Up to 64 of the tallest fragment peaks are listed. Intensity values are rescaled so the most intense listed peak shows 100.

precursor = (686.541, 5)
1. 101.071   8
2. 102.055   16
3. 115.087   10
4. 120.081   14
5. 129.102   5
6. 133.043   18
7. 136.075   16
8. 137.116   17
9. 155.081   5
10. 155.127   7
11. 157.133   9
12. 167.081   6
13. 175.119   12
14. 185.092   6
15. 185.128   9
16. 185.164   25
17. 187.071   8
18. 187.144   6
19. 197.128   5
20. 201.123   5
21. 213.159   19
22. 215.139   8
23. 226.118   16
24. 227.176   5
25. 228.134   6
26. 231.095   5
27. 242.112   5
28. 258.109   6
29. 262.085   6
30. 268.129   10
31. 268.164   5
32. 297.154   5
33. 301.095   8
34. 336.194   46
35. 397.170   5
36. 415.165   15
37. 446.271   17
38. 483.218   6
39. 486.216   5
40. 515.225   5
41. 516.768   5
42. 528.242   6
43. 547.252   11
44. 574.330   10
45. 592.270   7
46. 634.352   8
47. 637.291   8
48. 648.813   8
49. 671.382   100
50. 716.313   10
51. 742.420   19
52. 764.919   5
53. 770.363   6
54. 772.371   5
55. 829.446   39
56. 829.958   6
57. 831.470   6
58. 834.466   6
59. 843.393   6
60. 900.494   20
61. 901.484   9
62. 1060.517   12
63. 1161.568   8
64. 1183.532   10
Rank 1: VLSSC[Carbamidomethyl]PQAGEATLLAPSTEAGGGLTC[Carbamidomethyl]ASAPQGTLR
Confidence: fairly confident, 90%
Modifications: carbamidomethylation on C5 and carbamidomethylation on C26
Elemental formula: C142H238N42O52S2
Matched intensity: 71%
Backbone bonds with an ion: 13 of 34
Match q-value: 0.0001
Source protein: DNA-directed RNA polymerase I subunit RPA34 (POLR1G, O15446)
Precursor neutral mass: 3427.669 Da
Residues whose order the peaks leave open: V1-L2, S3-C5, P6-Q7, G9-L24, G32-L34
Interpreted peaks: 671.382: y6 | 336.194: y6^2+ | 829.446: y8 | 185.164: a2 | 900.494: y9 | 213.159: b2 | 742.420: y7 | 133.043: imm C(cam) | 446.271: y4 | 102.055: imm E | 226.118: internal PQ | 1060.517: y10 | 175.119: y1 | 547.252: b5 | 574.330: y5 | 1183.532: b12-H2O | 185.128: internal LA | 157.133: internal LA-CO | 101.071: imm Q | 1161.568: y11 | 187.071: internal GE | 215.139: internal TL | 185.092: internal PS | 258.109: internal AGE | 483.218: internal PQAGE | 187.144: internal TL-CO | 262.085: internal TC[Carbamidomethyl] | 843.393: b8 | 167.081: internal PS-H2O | 228.134: internal GGL | 201.123: internal LS | 197.128: internal TL-H2O | 486.216: internal PSTEA | 772.371: b7 | 227.176: internal LL | 297.154: internal PQA | 231.095: internal TE

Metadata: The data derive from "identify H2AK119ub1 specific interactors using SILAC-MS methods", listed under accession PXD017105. Sample from Homo sapiens. The study seeks nuclear proteins that bind specifically to nucleosomes carrying H2A lysine 119 monoubiquitination. Immobilised unmodified H2A or H2AK119ub1 mononucleosomes were incubated with SILAC light or heavy 293T nuclear extracts, and the pull-downs were combined and analysed in forward and label-swapped reverse experiments, each in duplicate. The sample: strain: HEK293T; material: nuclear extract pull-down; extract: mononucleosome pull-down, in-gel digest; bait: H2AK119ub1 mononucleosome and unmodified H2A mononucleosome mixed. Proteins were subjected to digestion with trypsin. Measured on Q Exactive (HCD).